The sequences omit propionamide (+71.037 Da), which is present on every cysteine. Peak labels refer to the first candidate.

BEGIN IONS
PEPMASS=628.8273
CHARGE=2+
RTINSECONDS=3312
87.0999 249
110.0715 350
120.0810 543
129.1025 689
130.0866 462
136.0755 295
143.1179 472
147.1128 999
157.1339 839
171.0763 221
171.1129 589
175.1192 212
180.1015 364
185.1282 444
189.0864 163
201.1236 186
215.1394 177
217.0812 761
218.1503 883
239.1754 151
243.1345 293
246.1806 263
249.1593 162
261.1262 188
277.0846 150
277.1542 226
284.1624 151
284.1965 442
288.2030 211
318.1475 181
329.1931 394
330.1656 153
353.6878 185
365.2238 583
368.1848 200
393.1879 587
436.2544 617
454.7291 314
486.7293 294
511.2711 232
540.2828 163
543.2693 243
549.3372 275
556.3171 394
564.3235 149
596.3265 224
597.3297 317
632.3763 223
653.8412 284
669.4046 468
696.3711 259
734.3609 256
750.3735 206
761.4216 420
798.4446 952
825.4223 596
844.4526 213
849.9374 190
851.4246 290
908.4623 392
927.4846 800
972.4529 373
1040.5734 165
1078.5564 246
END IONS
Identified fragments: 175.1192 = y1 +R, 329.1931 = y3 +GP, 556.3171 = y5 +NL, 669.4046 = y6 +L, 798.4446 = y7 +E, 927.4846 = y8 +E, 1040.5734 = y9 +L, 217.0812 = b2 +TD, 330.1656 = b3 +L, 189.0864 = a2
Potential peptides: {"TDLEELNLGPR": "very high, 99%"}
Elemental formula: C53H89N15O20
Monoisotopic mass: 1255.6408 Da
Bond coverage: 7 of 10
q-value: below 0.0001
Protein match: ADP ribosylation factor interacting protein 1 (ARFIP1, F1MAV2)
Order not shown by the fragments: T1-D2, N7-L8, G9-P10
Probably mixed in: LGLM[+15.9949]EM[+15.9949]IAFAK/2 at m/z 628.32, with 147.1128 = y1, 171.1129 = b2, 218.1503 = y2, 284.1965 = b3, 436.2544 = y4, 549.3372 = y5, 696.3711 = y6, 825.4223 = y7, 972.4529 = y8

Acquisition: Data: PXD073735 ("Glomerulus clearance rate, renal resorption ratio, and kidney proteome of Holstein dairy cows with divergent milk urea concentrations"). Organism of origin: Bos taurus. Sample details: strain: German Holstein; material: kidney cortex and medulla; medium: total mixed ration, 15% crude protein. Proteins were proteolysed with trypsin. Instrument for these spectra: Q Exactive HF.